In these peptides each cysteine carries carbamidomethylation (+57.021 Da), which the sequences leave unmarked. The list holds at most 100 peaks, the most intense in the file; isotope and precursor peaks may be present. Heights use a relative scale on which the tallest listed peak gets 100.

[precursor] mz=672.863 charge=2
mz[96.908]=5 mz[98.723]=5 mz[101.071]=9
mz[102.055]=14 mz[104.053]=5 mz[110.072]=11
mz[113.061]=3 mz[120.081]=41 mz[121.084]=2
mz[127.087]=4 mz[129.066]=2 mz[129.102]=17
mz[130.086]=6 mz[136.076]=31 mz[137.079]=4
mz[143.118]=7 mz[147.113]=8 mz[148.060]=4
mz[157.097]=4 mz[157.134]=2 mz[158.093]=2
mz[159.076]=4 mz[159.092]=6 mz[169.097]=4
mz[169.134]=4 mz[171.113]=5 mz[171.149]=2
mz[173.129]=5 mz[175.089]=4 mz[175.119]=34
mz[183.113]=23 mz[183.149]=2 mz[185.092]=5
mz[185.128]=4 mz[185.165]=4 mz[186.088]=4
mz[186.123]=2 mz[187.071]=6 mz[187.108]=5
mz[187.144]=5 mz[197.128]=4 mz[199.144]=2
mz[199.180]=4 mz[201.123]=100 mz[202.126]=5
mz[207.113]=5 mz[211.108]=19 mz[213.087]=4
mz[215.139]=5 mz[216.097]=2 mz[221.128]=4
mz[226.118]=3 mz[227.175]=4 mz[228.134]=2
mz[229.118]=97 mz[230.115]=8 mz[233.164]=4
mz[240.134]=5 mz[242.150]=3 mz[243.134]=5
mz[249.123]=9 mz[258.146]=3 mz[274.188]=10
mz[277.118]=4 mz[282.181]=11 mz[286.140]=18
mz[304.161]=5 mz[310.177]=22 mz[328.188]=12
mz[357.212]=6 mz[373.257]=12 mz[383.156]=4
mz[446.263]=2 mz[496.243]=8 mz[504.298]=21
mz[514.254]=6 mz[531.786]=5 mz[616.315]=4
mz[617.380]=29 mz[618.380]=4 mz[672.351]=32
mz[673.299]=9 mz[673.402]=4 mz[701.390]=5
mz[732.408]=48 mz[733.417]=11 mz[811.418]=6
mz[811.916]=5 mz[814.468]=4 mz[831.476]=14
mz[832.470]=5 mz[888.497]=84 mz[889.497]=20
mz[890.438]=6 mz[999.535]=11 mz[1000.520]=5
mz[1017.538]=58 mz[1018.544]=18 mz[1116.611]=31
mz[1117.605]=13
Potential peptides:
- EVVEGVDIMVVR 0.99
Elemental formula: C58H101N15O19S
Theoretical neutral mass: 1343.7119 Da
Observed mass: 1343.711 Da
Order not shown by the fragments: E1-V2
Matched peaks: 201.123: a2+; 229.118: b2+; 888.497: y8+; 1017.538: y9+; 732.408: y6+; 175.119: y1+; 1116.611: y10+; 617.380: y5+; 310.177: b3-H2O+; 504.298: y4+; 889.497: y8+ 13C; 211.108: b2-H2O+; 1018.544: y9+ 13C; 286.140: int VEG; 129.102: int GV-CO; 831.476: y7+; 102.055: a1+; 1117.605: y10+ 13C; 328.188: b3+; 373.257: y3+; 999.535: y9-H2O+; 733.417: y6+ 13C; 274.188: y2+; 496.243: b5-H2O+; 187.071: int EG; 514.254: b5+; 1000.520: y9-NH3+; 202.126: a2+ 13C; 104.053: immonium M; 157.097: int GV; 159.076: int EG-CO; 618.380: y5+ 13C; 158.093: y1-NH3+; 171.149: int VV-CO; 199.144: int VV

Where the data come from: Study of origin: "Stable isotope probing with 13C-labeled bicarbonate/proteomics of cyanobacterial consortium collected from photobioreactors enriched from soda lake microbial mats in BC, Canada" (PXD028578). Sample from Phormidium sp. OSCR. Digestion was done with trypsin. Fragment spectra were generated by HCD and measured on Q Exactive.